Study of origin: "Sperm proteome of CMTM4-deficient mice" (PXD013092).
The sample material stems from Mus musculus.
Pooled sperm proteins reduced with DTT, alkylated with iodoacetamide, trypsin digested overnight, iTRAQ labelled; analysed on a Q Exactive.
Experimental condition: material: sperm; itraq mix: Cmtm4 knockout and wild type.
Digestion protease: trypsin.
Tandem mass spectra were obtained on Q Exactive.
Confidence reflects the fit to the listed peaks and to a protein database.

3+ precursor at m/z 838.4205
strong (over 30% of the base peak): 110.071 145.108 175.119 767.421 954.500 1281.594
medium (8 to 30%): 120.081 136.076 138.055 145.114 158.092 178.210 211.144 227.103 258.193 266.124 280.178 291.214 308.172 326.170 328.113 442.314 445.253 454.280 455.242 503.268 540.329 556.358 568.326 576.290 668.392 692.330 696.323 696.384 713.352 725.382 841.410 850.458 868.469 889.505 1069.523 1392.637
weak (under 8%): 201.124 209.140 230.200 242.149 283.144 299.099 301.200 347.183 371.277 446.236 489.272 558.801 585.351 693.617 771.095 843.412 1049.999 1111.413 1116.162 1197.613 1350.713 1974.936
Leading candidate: [+144.1021]-YFLQATHVQPDDIGAHMNVGR 99%
Molecular formula: C108[13C]3H169N32[15N]O32S; Calculated monoisotopic mass: 2512.2403 Da; Explained intensity: 64%; Cleavages seen: 15 of 20; Protein: Protein O-mannosyl-transferase TMTC3 (Tmtc3, Q8BRH0); Protein positions: 473-493; Measured neutral mass: 2512.240 Da
Explained peaks: 110.071: imm(H), 120.081: imm(F), 136.076: imm(Y), 145.108: whole tag, 158.092: y1-NH3+, 175.119: y1+, 242.149: internal-LQ, 266.124: internal-GAH, 280.178: a1+, 308.172: b1+, 328.113: internal-PDD, 445.253: y4+, 455.242: b2+, 503.268: b7++, 540.329: a3+, 568.326: b3+, 576.290: y5+, 668.392: a4+, 696.323: y6-NH3+, 696.384: b4+, 713.352: y6+, 767.421: b5+, 841.410: y8+, 850.458: b6-H2O+, 868.469: b6+, 954.500: y9+, 1069.523: y10+, 1281.594: y12+, 1392.637: y13-NH3+